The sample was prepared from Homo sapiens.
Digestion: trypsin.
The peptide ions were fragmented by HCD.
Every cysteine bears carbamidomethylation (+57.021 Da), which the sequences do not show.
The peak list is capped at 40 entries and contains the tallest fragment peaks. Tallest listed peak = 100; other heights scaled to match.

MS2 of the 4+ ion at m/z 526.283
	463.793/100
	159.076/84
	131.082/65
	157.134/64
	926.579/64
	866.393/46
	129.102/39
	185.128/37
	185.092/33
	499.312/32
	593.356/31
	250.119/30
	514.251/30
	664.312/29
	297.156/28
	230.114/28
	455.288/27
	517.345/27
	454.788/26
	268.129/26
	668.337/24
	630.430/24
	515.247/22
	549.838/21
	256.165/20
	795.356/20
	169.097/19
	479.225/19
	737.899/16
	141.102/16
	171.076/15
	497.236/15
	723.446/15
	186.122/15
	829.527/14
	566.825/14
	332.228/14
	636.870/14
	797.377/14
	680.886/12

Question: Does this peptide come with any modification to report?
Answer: No, none.

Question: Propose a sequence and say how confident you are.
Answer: {"SAAPSTLDSSSTAPAQLGKKGK": "99%"}

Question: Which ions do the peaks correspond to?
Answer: 332.228 -> y3, 517.345 -> y5, 630.430 -> y6, 829.527 -> y8, 926.579 -> y9, 463.793 -> y9^2, 499.312 -> y10^2, 549.838 -> y11^2, 593.356 -> y12^2, 636.870 -> y13^2, 737.899 -> y15^2, 159.076 -> b2, 230.114 -> b3, 515.247 -> b6, 129.102 -> y1-H2O, 186.122 -> y2-H2O, 497.236 -> b6-H2O, 131.082 -> a2, 141.102 -> int(AP-CO), 169.097 -> int(AP), 185.092 -> int(PS), 297.156 -> int(PAQ), 514.251 -> int(PSTLD)

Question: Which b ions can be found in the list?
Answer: b2, b3 and b6.

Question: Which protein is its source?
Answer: Signal recognition particle receptor subunit beta (SRPRB, Q9Y5M8), residues 209 to 230.

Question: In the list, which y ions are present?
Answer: y3, y5, y6, y8, y9, y10, y11, y12, y13 and y15.